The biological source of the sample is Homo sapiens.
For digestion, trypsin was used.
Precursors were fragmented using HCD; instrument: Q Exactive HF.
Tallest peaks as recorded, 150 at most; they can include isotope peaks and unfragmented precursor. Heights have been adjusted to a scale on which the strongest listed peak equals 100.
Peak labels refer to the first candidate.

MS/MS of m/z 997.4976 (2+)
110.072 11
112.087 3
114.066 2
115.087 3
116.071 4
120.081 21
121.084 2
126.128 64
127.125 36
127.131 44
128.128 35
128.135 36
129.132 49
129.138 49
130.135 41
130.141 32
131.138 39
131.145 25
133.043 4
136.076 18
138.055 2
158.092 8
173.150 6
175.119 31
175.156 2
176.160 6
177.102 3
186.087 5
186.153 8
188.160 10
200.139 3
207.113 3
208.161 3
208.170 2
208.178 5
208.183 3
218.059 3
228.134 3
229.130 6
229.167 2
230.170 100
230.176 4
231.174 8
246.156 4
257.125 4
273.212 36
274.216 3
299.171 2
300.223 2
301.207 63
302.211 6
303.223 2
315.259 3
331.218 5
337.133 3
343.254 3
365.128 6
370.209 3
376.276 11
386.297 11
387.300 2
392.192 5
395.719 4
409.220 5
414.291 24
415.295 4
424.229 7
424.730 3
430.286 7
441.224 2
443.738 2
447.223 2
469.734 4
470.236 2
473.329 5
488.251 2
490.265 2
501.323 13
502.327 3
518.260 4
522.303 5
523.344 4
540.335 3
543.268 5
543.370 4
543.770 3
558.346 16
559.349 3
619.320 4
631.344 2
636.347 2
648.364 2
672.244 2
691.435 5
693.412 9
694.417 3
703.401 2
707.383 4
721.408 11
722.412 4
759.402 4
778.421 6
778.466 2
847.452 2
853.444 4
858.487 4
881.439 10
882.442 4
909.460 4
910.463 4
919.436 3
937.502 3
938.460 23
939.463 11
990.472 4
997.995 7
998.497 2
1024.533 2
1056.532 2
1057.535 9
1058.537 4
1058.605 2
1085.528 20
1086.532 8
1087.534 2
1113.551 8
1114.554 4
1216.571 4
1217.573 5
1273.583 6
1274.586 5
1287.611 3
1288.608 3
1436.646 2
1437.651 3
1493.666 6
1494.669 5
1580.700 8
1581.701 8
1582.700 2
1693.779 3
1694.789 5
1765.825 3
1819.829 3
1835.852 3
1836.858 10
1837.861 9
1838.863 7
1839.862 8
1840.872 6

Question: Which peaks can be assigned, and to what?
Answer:
175.119: y1 +R
246.156: y2 +A
409.220: y3 +Y
522.303: y4 +L
636.347: y5 +N
707.383: y6 +A
778.421: y7 +A
909.460: y8 +M
1056.532: y9 +F
1113.551: y10 +G
1273.583: y11 +C[+57.0215]
1436.646: y12 +Y
1493.666: y13 +G
1580.700: y14 +S
1693.779: y15 +L
301.207: b1 +[+229.1629]-A
414.291: b2 +L
501.323: b3 +S
558.346: b4 +G
721.408: b5 +Y
881.439: b6 +C[+57.0215]
938.460: b7 +G
1085.528: b8 +F
1216.571: b9 +M
1287.611: b10 +A
158.092: y1-NH3
229.130: y2-NH3
392.192: y3-NH3
619.320: y5-NH3
540.335: b4-H2O
703.401: b5-H2O
273.212: a1
386.297: a2
473.329: a3
693.412: a5
853.444: a6
910.463: a7
1057.535: a8
186.087: int. AN
200.139: int. NL-CO
218.059: int. C[+57.0215]G
228.134: int. NL
257.125: int. AAN
299.171: int. ANL
365.128: int. C[+57.0215]GF
370.209: int. AANL
112.087: imm(R-NH3)
120.081: imm(F)
133.043: imm(C(cam))
136.076: imm(Y)
230.170: intact tag
126.128: reporter
127.125: reporter
127.131: reporter
128.128: reporter
128.135: reporter
129.132: reporter
129.138: reporter
130.135: reporter
130.141: reporter
131.138: reporter
131.145: reporter
121.084: imm(F) isotope
231.174: intact tag isotope
274.216: a1 isotope
302.211: b1 isotope
387.300: a2 isotope
415.295: b2 isotope
502.327: b3 isotope
559.349: b4 isotope
694.417: a5 isotope
722.412: b5 isotope
882.442: b6 isotope
939.463: b7 isotope
1058.537: a8 isotope
1086.532: b8 isotope
1087.534: b8 2nd isotope
1114.554: y10 isotope
1217.573: b9 isotope
1274.586: y11 isotope
1288.608: b10 isotope
1437.651: y12 isotope
1494.669: y13 isotope
1581.701: y14 isotope
1582.700: y14 2nd isotope
1694.789: y15 isotope

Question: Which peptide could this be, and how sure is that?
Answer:
1. [+229.1629]-ALSGYC[+57.0215]GFMAANLYAR (prob. 99%)